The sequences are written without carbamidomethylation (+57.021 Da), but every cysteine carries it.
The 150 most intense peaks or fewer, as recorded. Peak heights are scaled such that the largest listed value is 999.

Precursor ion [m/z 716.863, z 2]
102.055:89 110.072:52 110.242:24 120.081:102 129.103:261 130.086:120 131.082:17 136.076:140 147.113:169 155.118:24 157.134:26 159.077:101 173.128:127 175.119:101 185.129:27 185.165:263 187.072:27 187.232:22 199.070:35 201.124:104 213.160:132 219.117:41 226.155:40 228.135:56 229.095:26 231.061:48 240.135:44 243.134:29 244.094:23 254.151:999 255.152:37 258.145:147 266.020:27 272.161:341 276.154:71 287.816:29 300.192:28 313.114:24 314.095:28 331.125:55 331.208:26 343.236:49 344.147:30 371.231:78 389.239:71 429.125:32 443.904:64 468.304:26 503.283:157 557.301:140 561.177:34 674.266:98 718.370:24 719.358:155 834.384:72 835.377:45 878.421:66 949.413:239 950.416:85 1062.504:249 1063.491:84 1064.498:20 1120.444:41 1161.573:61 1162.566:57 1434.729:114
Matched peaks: 147.113 is y1 +K, 276.154 is y2 +E, 389.239 is y3 +L, 503.283 is y4 +N, 719.358 is y6 +SE, 834.384 is y7 +D, 949.413 is y8 +D, 1062.504 is y9 +I, 1161.573 is y10 +V, 159.077 is b2 +AS, 272.161 is b3 +I, 371.231 is b4 +V, 129.103 is y1-H2O, 130.086 is y1-NH3, 258.145 is y2-H2O, 254.151 is b3-H2O, 131.082 is a2, 343.236 is a4, 173.128 is internal-SI-CO, 185.165 is internal-IV-CO, 201.124 is internal-SI, 213.160 is internal-IV, 228.135 is internal-NL, 231.061 is internal-DD, 243.134 is internal-LE, 244.094 is internal-EN, 300.192 is internal-SIV, 313.114 is internal-SEN-H2O, 331.125 is internal-SEN, 344.147 is internal-IDD, 102.055 is E immonium, 255.152 is b3-H2O isotope, 950.416 is y8 isotope
Ranked matches: {"ASIVIDDSENLEK": 0.99}
PTMs: none
Theoretical neutral mass: 1431.7093 Da
Share of listed intensity explained: 73%
Bond coverage: 10 of 12
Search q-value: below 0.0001
Stretches of unproven order: A1-S2, S8-E9

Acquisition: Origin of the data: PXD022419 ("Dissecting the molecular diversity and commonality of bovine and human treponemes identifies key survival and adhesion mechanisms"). Sample details: material: cell pellet. Proteins were proteolysed with trypsin. These spectra were measured on Q Exactive.